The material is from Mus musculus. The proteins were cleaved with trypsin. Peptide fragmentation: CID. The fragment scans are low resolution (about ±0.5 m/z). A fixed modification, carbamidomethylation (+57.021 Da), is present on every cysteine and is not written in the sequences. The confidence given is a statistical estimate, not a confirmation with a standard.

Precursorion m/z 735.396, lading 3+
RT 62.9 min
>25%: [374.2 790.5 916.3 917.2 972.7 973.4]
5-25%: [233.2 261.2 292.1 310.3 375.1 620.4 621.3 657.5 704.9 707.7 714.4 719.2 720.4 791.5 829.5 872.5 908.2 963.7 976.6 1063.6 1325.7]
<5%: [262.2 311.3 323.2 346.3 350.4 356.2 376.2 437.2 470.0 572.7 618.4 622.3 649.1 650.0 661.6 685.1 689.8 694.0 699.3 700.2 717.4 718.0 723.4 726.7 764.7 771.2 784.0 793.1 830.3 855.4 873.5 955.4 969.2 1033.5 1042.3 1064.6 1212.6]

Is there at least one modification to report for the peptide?
Yes, record oxidation on M1 and a heavy SILAC label on K20.

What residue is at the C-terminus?
Lysine, written K.

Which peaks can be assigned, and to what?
{"y3": 323.2, "y6": 620.4, "y8": 790.5, "y9": 976.6, "y10": 1063.6, "y12^2+": 657.5, "y16^2+": 872.5, "y17^2+": 916.3, "y18^2+": 972.7, "b2": 261.2, "b3": 374.2, "b14^2+": 793.1, "y18-H2O^2+": 963.7, "b3-H2O": 356.2, "a2": 233.2, "a3": 346.3, "b3 M+1": 375.1, "y6 M+1": 621.3, "y8 M+1": 791.5, "y10 M+1": 1064.6}

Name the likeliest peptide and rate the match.
M(+15.99)LISSEDVLHSWAVPSLGLK(+6.02)
Conf.: secure, 99%
Competing matches: nothing close

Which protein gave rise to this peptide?
Cytochrome c oxidase subunit 2 (Mtco2, P00405), residues 152 to 171; the same sequence is also encoded elsewhere (other genes: 1).

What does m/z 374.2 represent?
m/z 374.2, ion b3, the first 3 residues (MLI), charge 1+.

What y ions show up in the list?
y3, y6, y8, y9, y10, y12, y16, y17 and y18.